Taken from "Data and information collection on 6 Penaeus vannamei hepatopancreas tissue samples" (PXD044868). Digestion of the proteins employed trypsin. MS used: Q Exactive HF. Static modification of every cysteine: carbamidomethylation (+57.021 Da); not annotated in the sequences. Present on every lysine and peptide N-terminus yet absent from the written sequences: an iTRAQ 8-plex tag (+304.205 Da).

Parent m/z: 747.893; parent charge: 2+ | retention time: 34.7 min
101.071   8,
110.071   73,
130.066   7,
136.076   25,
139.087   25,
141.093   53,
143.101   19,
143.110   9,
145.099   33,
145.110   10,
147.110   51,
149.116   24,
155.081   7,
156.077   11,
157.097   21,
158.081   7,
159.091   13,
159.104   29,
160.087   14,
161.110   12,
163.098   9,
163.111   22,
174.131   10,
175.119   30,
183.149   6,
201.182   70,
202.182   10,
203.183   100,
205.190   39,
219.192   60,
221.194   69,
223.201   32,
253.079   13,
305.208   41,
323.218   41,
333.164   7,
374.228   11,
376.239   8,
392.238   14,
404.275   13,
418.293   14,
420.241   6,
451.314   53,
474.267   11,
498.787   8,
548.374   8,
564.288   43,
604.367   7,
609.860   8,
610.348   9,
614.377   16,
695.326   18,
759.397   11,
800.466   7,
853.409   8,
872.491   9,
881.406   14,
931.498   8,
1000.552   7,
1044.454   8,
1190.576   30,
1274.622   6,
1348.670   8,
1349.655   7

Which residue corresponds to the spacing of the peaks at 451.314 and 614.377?
The gap is 163.063, which matches tyrosine (Y), residue mass 163.063.

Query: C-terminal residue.
The residue is lysine (K).

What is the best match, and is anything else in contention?
- SGDMWYK (98%)

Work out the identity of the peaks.
136.076: Imm-Y | 159.091: Imm-W | 305.208: whole tag | 392.238: b1 | 451.314: y1 | 564.288: b3 | 614.377: y2 | 695.326: b4 | 853.409: a5 | 881.406: b5 | 931.498: y4 | 1044.454: b6

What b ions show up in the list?
b1, b3, b4, b5 and b6.

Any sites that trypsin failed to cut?
No missed sites.